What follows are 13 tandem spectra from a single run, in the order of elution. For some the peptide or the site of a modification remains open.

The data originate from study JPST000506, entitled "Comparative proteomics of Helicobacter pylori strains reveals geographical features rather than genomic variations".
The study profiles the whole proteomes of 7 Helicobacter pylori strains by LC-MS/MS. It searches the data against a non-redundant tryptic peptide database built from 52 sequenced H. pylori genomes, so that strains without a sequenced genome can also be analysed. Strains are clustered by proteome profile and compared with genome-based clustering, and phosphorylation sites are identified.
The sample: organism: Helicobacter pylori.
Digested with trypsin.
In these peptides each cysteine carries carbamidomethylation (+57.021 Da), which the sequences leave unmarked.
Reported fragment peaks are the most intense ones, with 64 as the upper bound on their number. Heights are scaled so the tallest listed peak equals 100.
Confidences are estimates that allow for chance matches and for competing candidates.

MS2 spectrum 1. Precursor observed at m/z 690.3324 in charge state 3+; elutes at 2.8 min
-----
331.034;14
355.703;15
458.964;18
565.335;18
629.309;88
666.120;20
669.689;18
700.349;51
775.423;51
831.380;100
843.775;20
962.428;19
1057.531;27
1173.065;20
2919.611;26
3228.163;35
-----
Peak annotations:
629.309	y5
700.349	y6
831.380	y7
Best candidate: GYLNTAEFGVSVMASFGYR
Chance of being right: 0.60
Also possible: none found
Neutral mass: 2067.975 Da

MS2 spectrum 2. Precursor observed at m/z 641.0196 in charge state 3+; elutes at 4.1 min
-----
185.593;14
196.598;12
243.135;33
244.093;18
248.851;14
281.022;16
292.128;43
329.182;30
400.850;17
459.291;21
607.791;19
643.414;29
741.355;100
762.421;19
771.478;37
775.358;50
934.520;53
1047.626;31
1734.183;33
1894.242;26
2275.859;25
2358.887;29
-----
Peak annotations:
459.291	y4
643.414	y6
771.478	y7
934.520	y8
1047.626	y9
775.358	b7
329.182	y3-NH3
Best candidate: M(ox)SGIQLEVLYQALLQAK
Chance of being right: 0.90
Also possible: none found
Modified residues: oxidation on M1; Theoretical neutral mass: 1920.0390 Da; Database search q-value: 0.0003; Neutral mass: 1920.037 Da

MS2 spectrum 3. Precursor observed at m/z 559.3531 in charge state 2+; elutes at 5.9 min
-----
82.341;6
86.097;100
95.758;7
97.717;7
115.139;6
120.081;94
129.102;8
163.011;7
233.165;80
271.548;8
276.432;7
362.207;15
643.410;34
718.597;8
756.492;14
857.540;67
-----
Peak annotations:
643.410	y5
756.492	y6
857.540	y7
362.207	b3
233.165	a2
86.097	L/I immonium
120.081	F immonium
Best candidate: IFTLLELLR
Chance of being right: 0.90
Also possible: none found
Modified residues: none; Theoretical neutral mass: 1116.6907 Da; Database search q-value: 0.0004; Neutral mass: 1116.692 Da

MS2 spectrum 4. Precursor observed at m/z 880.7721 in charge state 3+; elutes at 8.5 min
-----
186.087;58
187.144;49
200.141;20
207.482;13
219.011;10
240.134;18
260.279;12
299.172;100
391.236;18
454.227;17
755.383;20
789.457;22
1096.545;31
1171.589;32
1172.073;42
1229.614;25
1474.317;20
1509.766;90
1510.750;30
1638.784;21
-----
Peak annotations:
391.236	y3
789.457	y7
1509.766	y13
755.383	y13^2+
1171.589	y21^2+
186.087	b2
299.172	b3
Best candidate: NALSDGANM(ox)LKPDELEHLVADMLK
Chance of being right: 0.60
Also possible: none found
Neutral mass: 2639.294 Da

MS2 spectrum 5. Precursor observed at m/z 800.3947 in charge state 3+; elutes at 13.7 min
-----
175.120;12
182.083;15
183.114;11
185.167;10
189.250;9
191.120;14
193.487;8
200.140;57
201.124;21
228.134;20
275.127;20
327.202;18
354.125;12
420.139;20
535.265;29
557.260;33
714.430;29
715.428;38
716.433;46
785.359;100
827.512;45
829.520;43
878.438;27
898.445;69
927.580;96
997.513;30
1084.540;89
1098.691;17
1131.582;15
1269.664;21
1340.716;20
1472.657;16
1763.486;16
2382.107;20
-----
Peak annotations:
535.265	y4
785.359	y6
898.445	y7
997.513	y8
1084.540	y9
228.134	b2
327.202	b3
275.127	y2-H2O
200.140	a2
Best candidate: QVVCAASDGATAALSVISYLEHH
Chance of being right: 0.90
Also possible: none found
Modified residues: only the fixed ones; Theoretical neutral mass: 2398.1587 Da; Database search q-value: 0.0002; Neutral mass: 2398.162 Da

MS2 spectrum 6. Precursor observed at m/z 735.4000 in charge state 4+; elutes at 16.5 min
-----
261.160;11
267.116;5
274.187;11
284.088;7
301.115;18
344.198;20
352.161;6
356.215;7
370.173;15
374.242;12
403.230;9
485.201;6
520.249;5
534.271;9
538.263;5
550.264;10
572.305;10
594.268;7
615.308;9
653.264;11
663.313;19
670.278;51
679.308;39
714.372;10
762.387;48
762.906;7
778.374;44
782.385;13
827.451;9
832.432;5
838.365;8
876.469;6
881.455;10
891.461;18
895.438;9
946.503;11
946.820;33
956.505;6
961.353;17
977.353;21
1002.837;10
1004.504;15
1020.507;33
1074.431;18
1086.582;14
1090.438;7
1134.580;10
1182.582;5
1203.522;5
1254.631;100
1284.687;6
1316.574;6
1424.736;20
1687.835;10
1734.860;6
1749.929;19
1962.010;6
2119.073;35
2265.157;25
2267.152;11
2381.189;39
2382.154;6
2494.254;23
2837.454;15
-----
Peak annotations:
1254.631	y11
1424.736	y13
261.160	b2
374.242	b3
1284.687	b13-H2O
Best candidate: LFILGESLGGVESLVGIPALM(ox)THACIPK
Chance of being right: 0.60
Also possible: none found
Neutral mass: 2937.571 Da
Apparently also in the isolation window: QDMVDDQELLELVEM(ox)EVR, 3+, precursor 736.35. Ions: y2 274.187, y3 403.230, y4 550.264, y5 679.308, y6 778.374, y7 891.461, b8 961.353, y8 1020.507, b11 1316.574

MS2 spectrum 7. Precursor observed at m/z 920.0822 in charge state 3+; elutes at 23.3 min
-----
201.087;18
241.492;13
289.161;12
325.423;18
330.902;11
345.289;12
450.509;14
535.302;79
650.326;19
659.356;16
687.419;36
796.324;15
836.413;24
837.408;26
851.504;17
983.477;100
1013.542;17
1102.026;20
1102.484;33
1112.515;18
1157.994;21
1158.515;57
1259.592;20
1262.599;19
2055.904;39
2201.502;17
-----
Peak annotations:
289.161	y3
535.302	y5
650.326	y6
836.413	y7
983.477	y8
1112.515	y9
1259.592	y10
2055.904	y17
201.087	b2
Best candidate: EAVQQFGIDEHNMFEFWDFVGGR
Chance of being right: 0.90
Also possible: none found
Modified residues: none; Theoretical neutral mass: 2757.2282 Da; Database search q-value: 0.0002; Neutral mass: 2757.225 Da

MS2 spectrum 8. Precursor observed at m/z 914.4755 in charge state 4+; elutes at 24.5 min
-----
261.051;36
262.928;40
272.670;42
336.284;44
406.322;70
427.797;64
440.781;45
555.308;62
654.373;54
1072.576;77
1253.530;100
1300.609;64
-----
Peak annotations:
1072.576	y9
555.308	b6
654.373	b7
Best candidate: VAIGDVVIILAYASM(ox)NEDEINAHKPCIVLVDEK
Chance of being right: 0.60
Also possible: none found
Neutral mass: 3653.873 Da

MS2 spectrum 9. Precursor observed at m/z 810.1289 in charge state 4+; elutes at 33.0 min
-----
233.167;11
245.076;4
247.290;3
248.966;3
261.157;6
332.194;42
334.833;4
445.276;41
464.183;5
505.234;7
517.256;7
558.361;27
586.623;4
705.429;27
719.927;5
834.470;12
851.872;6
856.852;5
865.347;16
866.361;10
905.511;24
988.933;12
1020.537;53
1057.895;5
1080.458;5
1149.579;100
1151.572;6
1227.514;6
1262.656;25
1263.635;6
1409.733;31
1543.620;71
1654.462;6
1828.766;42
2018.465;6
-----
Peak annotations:
332.194	y3
445.276	y4
558.361	y5
705.429	y6
834.470	y7
905.511	y8
1020.537	y9
1149.579	y10
1262.656	y11
1409.733	y12
1080.458	b10
1227.514	b11
1543.620	b14
865.347	b15^2+
1828.766	b16
233.167	int(FL-CO)
245.076	int(ED)
261.157	int(FL)
Best candidate: GGHTEHFQGEFSNDWVFLEDAEFILNAK
Chance of being right: 0.99
Also possible: none found
Modified residues: none; Theoretical neutral mass: 3236.4839 Da; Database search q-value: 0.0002; Neutral mass: 3236.486 Da

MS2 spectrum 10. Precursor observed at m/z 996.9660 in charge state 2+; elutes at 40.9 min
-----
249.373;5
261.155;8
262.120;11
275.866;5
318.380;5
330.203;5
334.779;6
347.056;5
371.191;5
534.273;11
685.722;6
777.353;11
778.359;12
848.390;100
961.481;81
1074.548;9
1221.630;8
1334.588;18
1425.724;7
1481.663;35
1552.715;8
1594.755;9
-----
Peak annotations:
848.390	y7
961.481	y8
1074.548	y9
1221.630	y10
371.191	int(IQE)
Best candidate: CNEPSSPFLIQESLDEK
Chance of being right: 0.90
Also possible: none found
Modified residues: only the fixed ones; Theoretical neutral mass: 1991.9146 Da; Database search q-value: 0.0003; Neutral mass: 1991.917 Da

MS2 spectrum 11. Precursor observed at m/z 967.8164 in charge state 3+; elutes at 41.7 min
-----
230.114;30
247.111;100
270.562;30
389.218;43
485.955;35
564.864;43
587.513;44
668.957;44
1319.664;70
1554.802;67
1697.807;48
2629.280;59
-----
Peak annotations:
389.218	y3
1554.802	y14
247.111	b2
1319.664	y24-NH3^2+
230.114	int(TQ)
Best candidate: VM(ox)TQEETGQTLIGGM(ox)GELHLEIIVDR
Chance of being right: 0.60
Also possible: none found
Neutral mass: 2900.427 Da

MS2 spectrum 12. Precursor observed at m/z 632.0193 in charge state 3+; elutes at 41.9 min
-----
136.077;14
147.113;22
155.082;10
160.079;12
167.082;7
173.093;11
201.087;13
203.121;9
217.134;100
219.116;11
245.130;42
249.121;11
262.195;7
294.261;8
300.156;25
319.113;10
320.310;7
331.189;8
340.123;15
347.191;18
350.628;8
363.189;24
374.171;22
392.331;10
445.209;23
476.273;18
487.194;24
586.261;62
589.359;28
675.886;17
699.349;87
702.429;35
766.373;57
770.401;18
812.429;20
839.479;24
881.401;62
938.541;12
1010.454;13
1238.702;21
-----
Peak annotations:
147.113	y1
839.479	y7
938.541	y8
675.886	y12^2+
245.130	b2
374.171	b3
445.209	b4
173.093	y3-NH3^2+
217.134	a2
300.156	int(EAV)
Best candidate: PFEAVIGLEVHVQLNTK
Chance of being right: 0.90
Also possible: none found
Modified residues: none; Theoretical neutral mass: 1893.0360 Da; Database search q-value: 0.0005; Neutral mass: 1893.036 Da
Apparently also in the isolation window: DSHFVILAEDGNTFEAK, 3+, precursor 631.64. Ions: b3 340.123, y3 347.191, b4 487.194, b5 586.261, b6 699.349, y7 766.373, b7 812.429, y8 881.401

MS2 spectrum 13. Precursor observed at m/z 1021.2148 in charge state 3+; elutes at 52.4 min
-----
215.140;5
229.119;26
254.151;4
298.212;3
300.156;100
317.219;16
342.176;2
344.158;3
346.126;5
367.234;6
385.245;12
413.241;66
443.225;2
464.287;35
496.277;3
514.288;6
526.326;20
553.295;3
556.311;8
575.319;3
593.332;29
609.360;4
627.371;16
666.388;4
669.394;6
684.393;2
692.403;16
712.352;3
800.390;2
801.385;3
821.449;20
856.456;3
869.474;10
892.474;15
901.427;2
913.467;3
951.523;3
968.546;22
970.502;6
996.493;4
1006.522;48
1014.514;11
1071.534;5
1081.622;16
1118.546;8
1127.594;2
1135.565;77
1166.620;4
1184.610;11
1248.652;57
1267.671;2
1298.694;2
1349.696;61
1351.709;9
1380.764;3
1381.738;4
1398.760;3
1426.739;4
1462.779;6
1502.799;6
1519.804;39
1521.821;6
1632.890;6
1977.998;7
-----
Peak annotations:
413.241	b7^2+
514.288	b9^2+
627.371	b11^2+
1014.514	b17^2+
1398.760	b12-H2O
Best candidate: IAEHVFKTTLIYDGIYYKLSYPPTTK
Chance of being right: 0.45
Also possible: none found
Neutral mass: 3060.623 Da
Apparently also in the isolation window: DIAILTGGQVISEELGLTLENAEVEFLGK, 3+, precursor 1020.21. Ions: b2 229.119, b3 300.156, y3 317.219, y4 464.287, b5 526.326, y5 593.332, b7 684.393, b9 869.474, y8 892.474, b10 968.546, y9 1006.522, b11 1081.622, y10 1135.565, y11 1248.652, y12 1349.696, b14 1426.739, y13 1462.779, y14 1519.804, y15 1632.890, y18 1977.998